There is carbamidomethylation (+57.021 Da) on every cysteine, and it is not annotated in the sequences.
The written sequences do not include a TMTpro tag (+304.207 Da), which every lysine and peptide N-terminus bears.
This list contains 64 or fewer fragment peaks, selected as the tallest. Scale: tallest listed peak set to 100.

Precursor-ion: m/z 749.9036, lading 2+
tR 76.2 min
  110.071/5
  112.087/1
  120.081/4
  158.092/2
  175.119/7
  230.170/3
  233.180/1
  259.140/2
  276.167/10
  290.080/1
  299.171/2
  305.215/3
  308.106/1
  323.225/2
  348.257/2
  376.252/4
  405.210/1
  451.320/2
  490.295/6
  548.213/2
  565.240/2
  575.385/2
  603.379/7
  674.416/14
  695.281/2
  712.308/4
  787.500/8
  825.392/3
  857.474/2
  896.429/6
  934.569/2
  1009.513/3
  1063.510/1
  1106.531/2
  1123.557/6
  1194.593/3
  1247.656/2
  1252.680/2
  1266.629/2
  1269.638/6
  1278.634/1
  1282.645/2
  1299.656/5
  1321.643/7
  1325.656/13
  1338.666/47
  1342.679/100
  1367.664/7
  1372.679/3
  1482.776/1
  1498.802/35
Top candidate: ANIAIFCETR
Chance of being right: 0.99
Modified residues: only the fixed ones; Calculated monoisotopic mass: 1497.7934 Da; Precursor error: -0.5 ppm; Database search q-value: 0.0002; Protein match: Fatty acid CoA ligase Acsl3 (Acsl3, Q63151); Location: 160-169; Precursor neutral mass: 1497.793 Da; Residues whose order the peaks leave open: none
Peak annotations:
  110.071/5 none
  112.087/1 imm. R-NH3
  120.081/4 imm. F
  158.092/2 y1-NH3
  175.119/7 y1
  230.170/3 none
  233.180/1 none
  259.140/2 y2-NH3
  276.167/10 y2
  290.080/1 none
  299.171/2 internal-NIA
  305.215/3 tag ion
  308.106/1 none
  323.225/2 none
  348.257/2 a1
  376.252/4 b1
  405.210/1 y3
  451.320/2 none
  490.295/6 b2
  548.213/2 y4-NH3
  565.240/2 y4
  575.385/2 a3
  603.379/7 b3
  674.416/14 b4
  695.281/2 y5-NH3
  712.308/4 y5
  787.500/8 b5
  825.392/3 y6
  857.474/2 none
  896.429/6 y7
  934.569/2 b6
  1009.513/3 y8
  1063.510/1 none
  1106.531/2 y9-NH3
  1123.557/6 y9
  1194.593/3 none
  1247.656/2 none
  1252.680/2 none
  1266.629/2 none
  1269.638/6 none
  1278.634/1 none
  1282.645/2 none
  1299.656/5 none
  1321.643/7 none
  1325.656/13 none
  1338.666/47 none
  1342.679/100 none
  1367.664/7 none
  1372.679/3 none
  1482.776/1 none
  1498.802/35 p

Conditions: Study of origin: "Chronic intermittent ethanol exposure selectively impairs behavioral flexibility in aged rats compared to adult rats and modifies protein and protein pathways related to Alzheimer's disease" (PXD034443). Species: Rattus norvegicus. Conditions of this sample: material: hippocampus; time: young adult (8 weeks old at start); tmt mix: ethanol gavage and water gavage rats; fraction: 7. Cleaved with trypsin. Data were collected on Q Exactive HF.